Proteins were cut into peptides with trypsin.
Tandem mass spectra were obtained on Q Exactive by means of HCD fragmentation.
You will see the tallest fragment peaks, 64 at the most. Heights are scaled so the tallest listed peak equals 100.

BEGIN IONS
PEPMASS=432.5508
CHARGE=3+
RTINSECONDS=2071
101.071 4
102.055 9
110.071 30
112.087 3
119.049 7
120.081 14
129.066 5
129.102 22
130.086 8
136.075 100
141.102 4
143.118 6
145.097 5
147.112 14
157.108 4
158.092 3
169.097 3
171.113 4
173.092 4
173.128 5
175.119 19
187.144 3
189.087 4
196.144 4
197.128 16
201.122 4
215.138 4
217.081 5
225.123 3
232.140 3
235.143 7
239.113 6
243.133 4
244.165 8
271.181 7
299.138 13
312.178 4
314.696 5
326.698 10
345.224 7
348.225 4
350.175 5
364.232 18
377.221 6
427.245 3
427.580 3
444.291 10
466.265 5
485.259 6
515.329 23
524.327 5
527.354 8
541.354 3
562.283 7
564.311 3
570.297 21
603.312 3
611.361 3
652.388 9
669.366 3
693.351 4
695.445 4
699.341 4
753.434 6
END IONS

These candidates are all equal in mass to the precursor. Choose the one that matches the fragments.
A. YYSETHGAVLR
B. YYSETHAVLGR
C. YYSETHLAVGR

Answer: B
Matched ions (b and y): 7 for A, 10 for B and 8 for C.

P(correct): 99%
Peak identities: 136.075 = Imm-Y | 110.071 = Imm-H | 515.329 = y5 | 175.119 = y1 | 299.138 = a2 | 444.291 = y4 | 326.698 = y6++ | 102.055 = Imm-E | 652.388 = y6 | 345.224 = y3 | 485.259 = y9++ | 143.118 = int(AV-CO) | 377.221 = y7++ | 753.434 = y7 | 239.113 = int(TH) | 217.081 = int(SE) | 189.087 = int(SE-CO) | 157.108 = y1-H2O | 171.113 = int(AV) | 112.087 = Imm-R-NH3 | 158.092 = y1-NH3 | 232.140 = y2